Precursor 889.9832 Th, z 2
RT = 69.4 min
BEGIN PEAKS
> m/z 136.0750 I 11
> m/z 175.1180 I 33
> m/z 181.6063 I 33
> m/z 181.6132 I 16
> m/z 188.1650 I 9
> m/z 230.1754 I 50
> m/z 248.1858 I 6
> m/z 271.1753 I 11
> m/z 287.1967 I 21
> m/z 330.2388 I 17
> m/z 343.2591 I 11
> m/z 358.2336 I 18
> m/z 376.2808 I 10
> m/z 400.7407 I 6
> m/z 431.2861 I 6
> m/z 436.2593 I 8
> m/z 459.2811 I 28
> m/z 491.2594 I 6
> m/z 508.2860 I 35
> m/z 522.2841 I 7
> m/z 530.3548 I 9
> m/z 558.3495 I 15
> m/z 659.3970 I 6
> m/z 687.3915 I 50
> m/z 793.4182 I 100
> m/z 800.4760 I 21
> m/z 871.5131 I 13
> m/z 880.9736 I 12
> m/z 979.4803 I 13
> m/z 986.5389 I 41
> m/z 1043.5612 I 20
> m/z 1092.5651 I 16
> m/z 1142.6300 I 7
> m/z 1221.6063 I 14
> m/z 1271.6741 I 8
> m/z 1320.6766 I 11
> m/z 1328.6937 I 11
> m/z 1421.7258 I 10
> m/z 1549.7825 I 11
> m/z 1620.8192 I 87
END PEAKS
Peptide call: [+229.1629]-GATVELADGVEGYLR 0.99
Mods: a TMT 6/10/11-plex tag on the N-terminus | Elemental formula: C75[13C]4H128N19[15N]O26 | Theoretical neutral mass: 1777.9413 Da | Precursor mass error: +5.9 ppm | Intensity explained: 69% | Bonds covered: 13 of 14 | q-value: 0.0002 | Protein: Small ribosomal subunit protein bS1 (rpsA, P0AG69) | Observed mass: 1777.952 Da
Fragment matches: 175.1180: y1 | 508.2860: y4 | 793.4182: y7 | 979.4803: y9 | 1092.5651: y10 | 1221.6063: y11 | 1320.6766: y12 | 1421.7258: y13 | 287.1967: b1 | 358.2336: b2 | 459.2811: b3 | 558.3495: b4 | 687.3915: b5 | 800.4760: b6 | 871.5131: b7 | 986.5389: b8 | 1043.5612: b9 | 1142.6300: b10 | 1271.6741: b11 | 1328.6937: b12 | 271.1753: y2-NH3 | 491.2594: y4-NH3 | 330.2388: a2 | 431.2861: a3 | 530.3548: a4 | 659.3970: a5 | 880.9736: precursor-H2O^2+ | 136.0750: Y immonium

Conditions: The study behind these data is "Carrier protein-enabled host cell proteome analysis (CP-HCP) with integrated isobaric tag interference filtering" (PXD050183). organism=Escherichia coli. The study tests how a high-abundance recombinant protein (BSA) interferes with quantification of E. coli host cell proteins in TMT-multiplexed carrier-proteome experiments. It compares MS2 and MS3 (SPS with real-time search) acquisition methods and introduces an interference detection channel to flag co-isolation and co-fragmentation. The sample: strain: DH5-alpha; material: cell lysate digest; medium: LB broth. enzyme=trypsin. MS/MS on Orbitrap Fusion, fragmentation by HCD.